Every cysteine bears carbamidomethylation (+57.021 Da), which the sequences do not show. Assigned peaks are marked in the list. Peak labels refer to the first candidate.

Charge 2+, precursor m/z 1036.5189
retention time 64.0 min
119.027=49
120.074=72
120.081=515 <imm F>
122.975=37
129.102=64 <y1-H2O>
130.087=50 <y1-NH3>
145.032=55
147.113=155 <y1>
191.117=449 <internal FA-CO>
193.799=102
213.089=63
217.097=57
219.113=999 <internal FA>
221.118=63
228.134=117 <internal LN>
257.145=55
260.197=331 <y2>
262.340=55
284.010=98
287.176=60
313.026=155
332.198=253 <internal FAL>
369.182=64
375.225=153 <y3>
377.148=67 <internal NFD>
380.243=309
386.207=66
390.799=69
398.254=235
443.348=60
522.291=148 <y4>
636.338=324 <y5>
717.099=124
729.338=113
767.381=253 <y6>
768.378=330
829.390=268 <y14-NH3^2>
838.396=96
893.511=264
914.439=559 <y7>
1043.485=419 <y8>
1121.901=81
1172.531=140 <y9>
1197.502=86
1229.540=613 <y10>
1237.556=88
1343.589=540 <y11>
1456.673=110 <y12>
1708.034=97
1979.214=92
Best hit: PTAKFALNGEEFMNFDLK
Assignment confidence: 0.90
PTMs: none
Calculated monoisotopic mass: 2071.0085 Da
Neutral mass: 2071.023 Da

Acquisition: Source species: Homo sapiens. MS/MS fragmentation: HCD.